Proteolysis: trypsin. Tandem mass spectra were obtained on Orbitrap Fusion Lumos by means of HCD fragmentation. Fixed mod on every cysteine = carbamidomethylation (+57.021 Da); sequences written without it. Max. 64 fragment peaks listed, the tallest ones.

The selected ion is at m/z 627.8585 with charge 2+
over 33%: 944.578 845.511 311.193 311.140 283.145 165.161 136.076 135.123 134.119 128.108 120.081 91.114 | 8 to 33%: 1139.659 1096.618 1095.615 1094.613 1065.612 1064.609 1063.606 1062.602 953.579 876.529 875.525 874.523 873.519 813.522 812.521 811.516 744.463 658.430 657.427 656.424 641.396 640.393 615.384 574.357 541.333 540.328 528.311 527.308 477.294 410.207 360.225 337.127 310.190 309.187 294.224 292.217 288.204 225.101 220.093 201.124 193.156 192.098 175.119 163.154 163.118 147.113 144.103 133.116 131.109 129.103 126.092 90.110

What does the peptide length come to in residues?
Residue count: 12.

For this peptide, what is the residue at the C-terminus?
K, that is, lysine.

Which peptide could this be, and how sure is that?
YFVTGLTLGGVK
Posterior probability: 98%

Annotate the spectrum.
147.113  y1
360.225  y4
574.357  y6
744.463  y8
845.511  y9
944.578  y10
311.140  b2
410.207  b3
129.103  y1-H2O
283.145  a2
120.081  immonium F
136.076  immonium Y